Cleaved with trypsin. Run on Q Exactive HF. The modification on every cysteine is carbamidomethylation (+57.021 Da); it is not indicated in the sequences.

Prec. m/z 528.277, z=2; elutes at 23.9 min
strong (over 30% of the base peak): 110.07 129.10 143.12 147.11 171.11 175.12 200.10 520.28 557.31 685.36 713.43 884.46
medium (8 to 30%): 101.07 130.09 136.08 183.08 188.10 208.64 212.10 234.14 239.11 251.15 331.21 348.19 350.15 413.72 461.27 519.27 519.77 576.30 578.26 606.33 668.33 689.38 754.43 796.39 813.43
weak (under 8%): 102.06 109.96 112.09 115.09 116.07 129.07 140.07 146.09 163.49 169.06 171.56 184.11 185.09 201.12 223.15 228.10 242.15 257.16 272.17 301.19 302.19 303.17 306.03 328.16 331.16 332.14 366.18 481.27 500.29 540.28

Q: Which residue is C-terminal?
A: That is lysine (K).

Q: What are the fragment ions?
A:
101.07 → a1
110.07 → immonium H
129.10 → y1-H2O
130.09 → y1-NH3
147.11 → y1
212.10 → b2-H2O
234.14 → y2
331.16 → y3-NH3
348.19 → y3
350.15 → b3-NH3
413.72 → y7++
461.27 → y4
519.27 → precursor-H2O++
519.77 → precursor-NH3++
576.30 → y5
578.26 → b5-NH3
689.38 → y6

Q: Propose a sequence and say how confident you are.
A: QTHIDINSK
P(correct): 0.99
Close rivals: none close